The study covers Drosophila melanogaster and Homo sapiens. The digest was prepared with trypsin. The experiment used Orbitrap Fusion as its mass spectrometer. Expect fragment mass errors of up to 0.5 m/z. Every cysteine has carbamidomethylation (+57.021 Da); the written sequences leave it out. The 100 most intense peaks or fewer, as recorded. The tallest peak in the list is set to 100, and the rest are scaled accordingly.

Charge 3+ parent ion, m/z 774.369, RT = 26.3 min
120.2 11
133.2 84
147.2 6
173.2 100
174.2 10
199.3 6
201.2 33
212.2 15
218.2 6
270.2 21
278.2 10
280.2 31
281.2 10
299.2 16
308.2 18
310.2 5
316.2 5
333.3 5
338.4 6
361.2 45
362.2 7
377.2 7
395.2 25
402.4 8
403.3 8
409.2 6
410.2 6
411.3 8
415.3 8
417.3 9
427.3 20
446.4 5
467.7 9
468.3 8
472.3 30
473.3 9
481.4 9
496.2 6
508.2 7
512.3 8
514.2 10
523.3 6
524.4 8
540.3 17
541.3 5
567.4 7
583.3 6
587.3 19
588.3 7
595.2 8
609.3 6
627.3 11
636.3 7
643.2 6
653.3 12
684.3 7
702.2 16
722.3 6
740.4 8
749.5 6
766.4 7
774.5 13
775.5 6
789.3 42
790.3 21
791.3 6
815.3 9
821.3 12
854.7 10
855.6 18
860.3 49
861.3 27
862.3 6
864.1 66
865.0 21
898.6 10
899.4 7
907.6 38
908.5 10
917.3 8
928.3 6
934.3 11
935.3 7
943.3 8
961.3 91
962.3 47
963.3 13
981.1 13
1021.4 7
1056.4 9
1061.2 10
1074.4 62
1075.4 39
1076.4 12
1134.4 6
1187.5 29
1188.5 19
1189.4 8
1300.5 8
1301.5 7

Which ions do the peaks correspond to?
120.2 imm F, 147.2 y1, 173.2 a2, 201.2 b2, 278.2 y2, 333.3 a3, 361.2 b3, 362.2 b3+i, 395.2 y7²⁺, 415.3 y3, 472.3 y4, 473.3 y4+i, 481.4 y9²⁺, 508.2 b4, 587.3 y5, 588.3 y5+i, 595.2 b5, 684.3 y6-H2O, 702.2 y6, 722.3 b13-H2O²⁺, 789.3 y7, 790.3 y7+i, 815.3 y15²⁺, 860.3 y8, 861.3 y8+i, 864.1 y16²⁺, 898.6 y17-H2O²⁺, 907.6 y17²⁺, 943.3 y9-H2O, 961.3 y9, 962.3 y9+i, 981.1 y18²⁺, 1021.4 b9, 1061.2 y19²⁺, 1074.4 y10, 1075.4 y10+i, 1134.4 b10, 1187.5 y11, 1188.5 y11+i, 1300.5 y12, 1301.5 y12+i

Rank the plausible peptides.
{"SLCFSPNSQLLLTASDDGHMK": "99%"}

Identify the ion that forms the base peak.
Ion a2 is the peak at m/z 173.2: the first 2 residues (SL), charge 1+, minus CO.

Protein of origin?
Uncharacterized protein (Ski8, Q9XZ19, Drosophila melanogaster), residues 217 to 237.

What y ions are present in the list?
y1, y2, y3, y4, y5, y6, y7, y8, y9, y10, y11, y12, y15, y16, y17, y18 and y19.

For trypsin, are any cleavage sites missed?
No.